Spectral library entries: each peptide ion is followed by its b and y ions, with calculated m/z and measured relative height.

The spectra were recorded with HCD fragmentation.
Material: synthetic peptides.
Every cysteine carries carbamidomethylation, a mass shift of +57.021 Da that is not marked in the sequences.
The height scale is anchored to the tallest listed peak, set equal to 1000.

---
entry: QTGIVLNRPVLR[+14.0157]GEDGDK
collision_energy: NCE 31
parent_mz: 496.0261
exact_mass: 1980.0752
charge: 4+
peaks:
- {mz: 147.1128, intensity: 160, ion: "y1"}
- {mz: 230.1135, intensity: 20, ion: "b2"}
- {mz: 319.1612, intensity: 130, ion: "y3"}
- {mz: 434.1881, intensity: 20, ion: "y4"}
- {mz: 457.2443, intensity: 70, ion: "y12+++"}
- {mz: 494.9390, intensity: 430, ion: "y13+++"}
- {mz: 527.9617, intensity: 1000, ion: "y14+++"}
- {mz: 550.2908, intensity: 50, ion: "y10++"}
- {mz: 565.6564, intensity: 130, ion: "y15+++"}
- {mz: 573.9882, intensity: 40, ion: "b16+++"}
- {mz: 584.6636, intensity: 490, ion: "y16+++"}
- {mz: 612.3305, intensity: 130, ion: "b17+++"}
- {mz: 618.3462, intensity: 100, ion: "y17+++"}
- {mz: 685.3628, intensity: 20, ion: "y12++"}
- {mz: 741.9048, intensity: 80, ion: "y13++"}
- {mz: 791.4390, intensity: 100, ion: "y14++"}

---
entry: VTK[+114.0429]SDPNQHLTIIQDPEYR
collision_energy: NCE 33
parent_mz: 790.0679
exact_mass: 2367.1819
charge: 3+
peaks:
- {mz: 175.1190, intensity: 100, ion: "y1"}
- {mz: 201.1234, intensity: 90, ion: "b2"}
- {mz: 338.1823, intensity: 180, ion: "y2"}
- {mz: 340.1559, intensity: 80, ion: "y5++"}
- {mz: 443.2613, intensity: 80, ion: "b3"}
- {mz: 561.2703, intensity: 70, ion: "b9++"}
- {mz: 564.2776, intensity: 1000, ion: "y4"}
- {mz: 645.3203, intensity: 70, ion: "b5"}
- {mz: 679.3046, intensity: 110, ion: "y5"}
- {mz: 807.3632, intensity: 190, ion: "y6"}
- {mz: 862.4418, intensity: 330, ion: "y14++"}
- {mz: 920.4472, intensity: 290, ion: "y7"}
- {mz: 963.4713, intensity: 160, ion: "y16++"}
- {mz: 1033.5312, intensity: 230, ion: "y8"}
- {mz: 1084.5402, intensity: 90, ion: "y17++"}
- {mz: 1134.5790, intensity: 470, ion: "y9"}
- {mz: 1247.6631, intensity: 260, ion: "y10"}
- {mz: 1384.7219, intensity: 100, ion: "y11"}

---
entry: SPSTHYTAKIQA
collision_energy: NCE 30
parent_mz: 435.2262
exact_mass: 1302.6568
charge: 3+
peaks:
- {mz: 185.0921, intensity: 552, ion: "b2"}
- {mz: 218.1135, intensity: 463, ion: "y2"}
- {mz: 255.6190, intensity: 90, ion: "b5++"}
- {mz: 331.1976, intensity: 164, ion: "y3"}
- {mz: 397.7240, intensity: 164, ion: "y7++"}
- {mz: 423.1931, intensity: 463, ion: "b8++"}
- {mz: 459.2926, intensity: 194, ion: "y4"}
- {mz: 466.2534, intensity: 597, ion: "y8++"}
- {mz: 510.2307, intensity: 164, ion: "b5"}
- {mz: 516.7773, intensity: 284, ion: "y9++"}
- {mz: 530.3297, intensity: 343, ion: "y5"}
- {mz: 560.2933, intensity: 1000, ion: "y10++"}
- {mz: 608.8196, intensity: 493, ion: "y11++"}
- {mz: 631.3774, intensity: 567, ion: "y6"}
- {mz: 794.4407, intensity: 328, ion: "y7"}
- {mz: 931.4996, intensity: 90, ion: "y8"}

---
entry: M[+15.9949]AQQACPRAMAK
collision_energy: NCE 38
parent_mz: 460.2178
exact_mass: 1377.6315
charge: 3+
peaks:
- {mz: 147.1128, intensity: 780, ion: "y1"}
- {mz: 218.1499, intensity: 340, ion: "y2"}
- {mz: 219.0798, intensity: 200, ion: "b2"}
- {mz: 337.1943, intensity: 290, ion: "y6++"}
- {mz: 347.1384, intensity: 160, ion: "b3"}
- {mz: 349.1904, intensity: 50, ion: "y3"}
- {mz: 417.2097, intensity: 290, ion: "y7++"}
- {mz: 420.2275, intensity: 90, ion: "y4"}
- {mz: 452.7282, intensity: 270, ion: "y8++"}
- {mz: 516.7575, intensity: 110, ion: "y9++"}
- {mz: 576.3286, intensity: 40, ion: "y5"}
- {mz: 580.7868, intensity: 40, ion: "y10++"}
- {mz: 673.3814, intensity: 1000, ion: "y6"}
- {mz: 833.4120, intensity: 440, ion: "y7"}
- {mz: 904.4492, intensity: 680, ion: "y8"}
- {mz: 1032.5077, intensity: 240, ion: "y9"}

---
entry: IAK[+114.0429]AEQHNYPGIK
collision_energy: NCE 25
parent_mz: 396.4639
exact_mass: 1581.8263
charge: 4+
peaks:
- {mz: 147.1128, intensity: 190, ion: "y1"}
- {mz: 185.1284, intensity: 180, ion: "b2"}
- {mz: 207.6392, intensity: 90, ion: "y4++"}
- {mz: 214.1368, intensity: 80, ion: "b3++"}
- {mz: 260.1969, intensity: 40, ion: "y2"}
- {mz: 289.1708, intensity: 10, ion: "y5++"}
- {mz: 298.1594, intensity: 20, ion: "b7+++"}
- {mz: 314.1767, intensity: 60, ion: "b5++"}
- {mz: 317.2183, intensity: 130, ion: "y3"}
- {mz: 362.5173, intensity: 60, ion: "y9+++"}
- {mz: 378.2060, intensity: 20, ion: "b6++"}
- {mz: 386.1964, intensity: 10, ion: "y10+++"}
- {mz: 390.5281, intensity: 10, ion: "b9+++"}
- {mz: 414.2711, intensity: 460, ion: "y4"}
- {mz: 414.7218, intensity: 80, ion: "y7++"}
- {mz: 427.2664, intensity: 30, ion: "b3"}
- {mz: 441.8862, intensity: 20, ion: "b11+++"}
- {mz: 446.7354, intensity: 40, ion: "b7++"}
- {mz: 466.9090, intensity: 330, ion: "y11+++"}
- {mz: 478.7511, intensity: 80, ion: "y8++"}
- {mz: 490.5880, intensity: 1000, ion: "y12+++"}
- {mz: 503.7569, intensity: 80, ion: "b8++"}
- {mz: 543.2723, intensity: 140, ion: "y9++"}
- {mz: 577.3344, intensity: 90, ion: "y5"}
- {mz: 578.7909, intensity: 950, ion: "y10++"}
- {mz: 585.2885, intensity: 60, ion: "b9++"}
- {mz: 633.8149, intensity: 50, ion: "b10++"}
- {mz: 662.3256, intensity: 50, ion: "b11++"}
- {mz: 691.3774, intensity: 190, ion: "y6"}
- {mz: 699.8599, intensity: 40, ion: "y11++"}
- {mz: 828.4363, intensity: 70, ion: "y7"}
- {mz: 956.4948, intensity: 20, ion: "y8"}
- {mz: 1156.5746, intensity: 10, ion: "y10"}

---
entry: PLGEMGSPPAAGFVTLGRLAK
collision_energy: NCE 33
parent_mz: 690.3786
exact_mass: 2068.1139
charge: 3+
peaks:
- {mz: 147.1128, intensity: 110, ion: "y1"}
- {mz: 211.1441, intensity: 250, ion: "b2"}
- {mz: 218.1499, intensity: 40, ion: "y2"}
- {mz: 268.1656, intensity: 140, ion: "b3"}
- {mz: 329.2239, intensity: 30, ion: "y6++"}
- {mz: 331.2340, intensity: 30, ion: "y3"}
- {mz: 379.7478, intensity: 70, ion: "y7++"}
- {mz: 397.2082, intensity: 170, ion: "b4"}
- {mz: 429.2820, intensity: 30, ion: "y8++"}
- {mz: 528.2487, intensity: 30, ion: "b5"}
- {mz: 531.3269, intensity: 50, ion: "y10++"}
- {mz: 544.3566, intensity: 200, ion: "y5"}
- {mz: 566.8455, intensity: 40, ion: "y11++"}
- {mz: 602.3641, intensity: 20, ion: "y12++"}
- {mz: 650.8904, intensity: 100, ion: "y13++"}
- {mz: 657.4406, intensity: 130, ion: "y6"}
- {mz: 672.3021, intensity: 170, ion: "b7"}
- {mz: 699.4168, intensity: 1000, ion: "y14++"}
- {mz: 742.9328, intensity: 60, ion: "y15++"}
- {mz: 758.4883, intensity: 530, ion: "y7"}
- {mz: 769.3549, intensity: 30, ion: "b8"}
- {mz: 771.4435, intensity: 110, ion: "y16++"}
- {mz: 836.9638, intensity: 90, ion: "y17++"}
- {mz: 857.5567, intensity: 230, ion: "y8"}
- {mz: 901.4851, intensity: 30, ion: "y18++"}
- {mz: 926.4929, intensity: 30, ion: "b19++"}
- {mz: 929.9958, intensity: 210, ion: "y19++"}
- {mz: 937.4448, intensity: 100, ion: "b10"}
- {mz: 986.5378, intensity: 120, ion: "y20++"}
- {mz: 1004.6251, intensity: 60, ion: "y9"}
- {mz: 1008.4819, intensity: 40, ion: "b11"}
- {mz: 1061.6466, intensity: 220, ion: "y10"}
- {mz: 1065.5034, intensity: 160, ion: "b12"}
- {mz: 1132.6837, intensity: 110, ion: "y11"}
- {mz: 1203.7208, intensity: 80, ion: "y12"}
- {mz: 1212.5718, intensity: 50, ion: "b13"}
- {mz: 1300.7736, intensity: 150, ion: "y13"}
- {mz: 1397.8263, intensity: 100, ion: "y14"}

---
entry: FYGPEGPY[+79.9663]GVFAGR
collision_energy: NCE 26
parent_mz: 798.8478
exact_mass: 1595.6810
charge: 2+
peaks:
- {mz: 175.1190, intensity: 30, ion: "y1"}
- {mz: 232.1404, intensity: 40, ion: "y2"}
- {mz: 303.1775, intensity: 40, ion: "y3"}
- {mz: 311.1390, intensity: 50, ion: "b2"}
- {mz: 368.1605, intensity: 40, ion: "b3"}
- {mz: 450.2459, intensity: 80, ion: "y4"}
- {mz: 473.7128, intensity: 50, ion: "y8++"}
- {mz: 502.2235, intensity: 80, ion: "y9++"}
- {mz: 566.7448, intensity: 30, ion: "y10++"}
- {mz: 594.2559, intensity: 70, ion: "b5"}
- {mz: 606.3358, intensity: 10, ion: "y6"}
- {mz: 615.2712, intensity: 490, ion: "y11++"}
- {mz: 643.7819, intensity: 1000, ion: "y12++"}
- {mz: 651.2773, intensity: 30, ion: "b6"}
- {mz: 725.3135, intensity: 140, ion: "y13++"}
- {mz: 946.4183, intensity: 210, ion: "y8"}
- {mz: 1003.4397, intensity: 370, ion: "y9"}
- {mz: 1132.4823, intensity: 10, ion: "y10"}
- {mz: 1229.5350, intensity: 50, ion: "y11"}
- {mz: 1286.5565, intensity: 130, ion: "y12"}

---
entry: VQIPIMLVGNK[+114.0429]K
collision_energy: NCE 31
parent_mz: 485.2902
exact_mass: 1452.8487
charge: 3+
peaks:
- {mz: 147.1128, intensity: 30, ion: "y1"}
- {mz: 228.1343, intensity: 490, ion: "b2"}
- {mz: 330.1954, intensity: 100, ion: "y5++"}
- {mz: 341.2183, intensity: 200, ion: "b3"}
- {mz: 386.7374, intensity: 20, ion: "y6++"}
- {mz: 389.2507, intensity: 100, ion: "y2"}
- {mz: 438.2711, intensity: 90, ion: "b4"}
- {mz: 452.2577, intensity: 10, ion: "y7++"}
- {mz: 503.2936, intensity: 150, ion: "y3"}
- {mz: 551.3552, intensity: 240, ion: "b5"}
- {mz: 557.3260, intensity: 200, ion: "y9++"}
- {mz: 560.3151, intensity: 1000, ion: "y4"}
- {mz: 613.8681, intensity: 90, ion: "y10++"}
- {mz: 659.3835, intensity: 630, ion: "y5"}
- {mz: 682.3956, intensity: 420, ion: "b6"}
- {mz: 772.4676, intensity: 270, ion: "y6"}
- {mz: 795.4797, intensity: 120, ion: "b7"}
- {mz: 903.5081, intensity: 180, ion: "y7"}
- {mz: 1016.5921, intensity: 40, ion: "y8"}
- {mz: 1113.6449, intensity: 40, ion: "y9"}

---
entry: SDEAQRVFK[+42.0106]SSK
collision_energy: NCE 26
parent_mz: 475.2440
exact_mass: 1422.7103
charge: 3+
peaks:
- {mz: 147.1128, intensity: 60, ion: "y1"}
- {mz: 203.0663, intensity: 250, ion: "b2"}
- {mz: 234.1448, intensity: 20, ion: "y2"}
- {mz: 321.1768, intensity: 40, ion: "y3"}
- {mz: 332.1089, intensity: 40, ion: "b3"}
- {mz: 344.1565, intensity: 20, ion: "b6++"}
- {mz: 403.1460, intensity: 10, ion: "b4"}
- {mz: 447.2638, intensity: 70, ion: "y7++"}
- {mz: 491.2824, intensity: 50, ion: "y4"}
- {mz: 511.2931, intensity: 190, ion: "y8++"}
- {mz: 546.8116, intensity: 470, ion: "y9++"}
- {mz: 611.3329, intensity: 1000, ion: "y10++"}
- {mz: 638.3508, intensity: 70, ion: "y5"}
- {mz: 668.8464, intensity: 360, ion: "y11++"}
- {mz: 737.4192, intensity: 20, ion: "y6"}

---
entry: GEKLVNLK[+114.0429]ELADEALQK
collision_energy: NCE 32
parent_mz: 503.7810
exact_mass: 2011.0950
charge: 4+
peaks:
- {mz: 147.1128, intensity: 290, ion: "y1"}
- {mz: 187.0713, intensity: 260, ion: "b2"}
- {mz: 194.6314, intensity: 50, ion: "y3++"}
- {mz: 230.1499, intensity: 60, ion: "y4++"}
- {mz: 275.1714, intensity: 430, ion: "y2"}
- {mz: 315.1663, intensity: 220, ion: "b3"}
- {mz: 321.1845, intensity: 60, ion: "b6++"}
- {mz: 352.1847, intensity: 40, ion: "y6++"}
- {mz: 388.2554, intensity: 640, ion: "y3"}
- {mz: 428.2504, intensity: 530, ion: "b4"}
- {mz: 459.2926, intensity: 1000, ion: "y4"}
- {mz: 498.7955, intensity: 40, ion: "b8++"}
- {mz: 527.3188, intensity: 640, ion: "b5"}
- {mz: 542.2896, intensity: 60, ion: "b14+++"}
- {mz: 563.3168, intensity: 100, ion: "b9++"}
- {mz: 588.3351, intensity: 550, ion: "y5"}
- {mz: 619.8588, intensity: 70, ion: "b10++"}
- {mz: 629.8355, intensity: 310, ion: "y10++"}
- {mz: 641.3617, intensity: 510, ion: "b6"}
- {mz: 655.3774, intensity: 90, ion: "b11++"}
- {mz: 703.3621, intensity: 950, ion: "y6"}
- {mz: 712.8908, intensity: 80, ion: "b12++"}
- {mz: 754.4457, intensity: 330, ion: "b7"}
- {mz: 774.3992, intensity: 520, ion: "y7"}
- {mz: 777.4121, intensity: 50, ion: "b13++"}
- {mz: 869.4727, intensity: 50, ion: "b15++"}
- {mz: 887.4833, intensity: 230, ion: "y8"}
- {mz: 996.5837, intensity: 50, ion: "b8"}
- {mz: 1016.5259, intensity: 190, ion: "y9"}
- {mz: 1258.6637, intensity: 40, ion: "y10"}

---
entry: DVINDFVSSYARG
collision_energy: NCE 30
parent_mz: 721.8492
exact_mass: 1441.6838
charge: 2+
peaks:
- {mz: 215.1026, intensity: 690, ion: "b2"}
- {mz: 232.1404, intensity: 60, ion: "y2"}
- {mz: 303.1775, intensity: 90, ion: "y3"}
- {mz: 328.1867, intensity: 170, ion: "b3"}
- {mz: 442.2296, intensity: 50, ion: "b4"}
- {mz: 466.2408, intensity: 110, ion: "y4"}
- {mz: 553.2729, intensity: 210, ion: "y5"}
- {mz: 557.2566, intensity: 100, ion: "b5"}
- {mz: 558.2595, intensity: 30, ion: "y10++"}
- {mz: 614.8015, intensity: 20, ion: "y11++"}
- {mz: 640.3049, intensity: 1000, ion: "y6"}
- {mz: 704.3250, intensity: 50, ion: "b6"}
- {mz: 739.3734, intensity: 600, ion: "y7"}
- {mz: 886.4418, intensity: 460, ion: "y8"}
- {mz: 1001.4687, intensity: 370, ion: "y9"}
- {mz: 1115.5116, intensity: 740, ion: "y10"}
- {mz: 1211.5579, intensity: 40, ion: "b11"}
- {mz: 1228.5957, intensity: 170, ion: "y11"}

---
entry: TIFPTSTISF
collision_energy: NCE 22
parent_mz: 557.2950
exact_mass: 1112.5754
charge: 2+
peaks:
- {mz: 166.0863, intensity: 880, ion: "y1"}
- {mz: 215.1390, intensity: 260, ion: "b2"}
- {mz: 253.1183, intensity: 1000, ion: "y2"}
- {mz: 362.2074, intensity: 100, ion: "b3"}
- {mz: 366.2024, intensity: 60, ion: "y3"}
- {mz: 647.3399, intensity: 100, ion: "b6"}
- {mz: 748.3876, intensity: 150, ion: "b7"}
- {mz: 752.3825, intensity: 210, ion: "y7"}
- {mz: 861.4716, intensity: 200, ion: "b8"}
- {mz: 899.4509, intensity: 190, ion: "y8"}
- {mz: 948.5037, intensity: 240, ion: "b9"}

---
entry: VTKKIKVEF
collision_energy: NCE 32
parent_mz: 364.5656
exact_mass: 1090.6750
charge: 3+
peaks:
- {mz: 166.0863, intensity: 1000, ion: "y1"}
- {mz: 201.1234, intensity: 170, ion: "b2"}
- {mz: 295.1288, intensity: 40, ion: "y2"}
- {mz: 329.2183, intensity: 50, ion: "b3"}
- {mz: 349.7498, intensity: 140, ion: "b6++"}
- {mz: 394.1973, intensity: 40, ion: "y3"}
- {mz: 399.2840, intensity: 30, ion: "b7++"}
- {mz: 446.2867, intensity: 180, ion: "y7++"}
- {mz: 457.3133, intensity: 50, ion: "b4"}
- {mz: 463.8053, intensity: 60, ion: "b8++"}
- {mz: 496.8106, intensity: 370, ion: "y8++"}
- {mz: 522.2922, intensity: 310, ion: "y4"}
- {mz: 570.3973, intensity: 120, ion: "b5"}
- {mz: 635.3763, intensity: 210, ion: "y5"}
- {mz: 698.4923, intensity: 140, ion: "b6"}
- {mz: 763.4713, intensity: 610, ion: "y6"}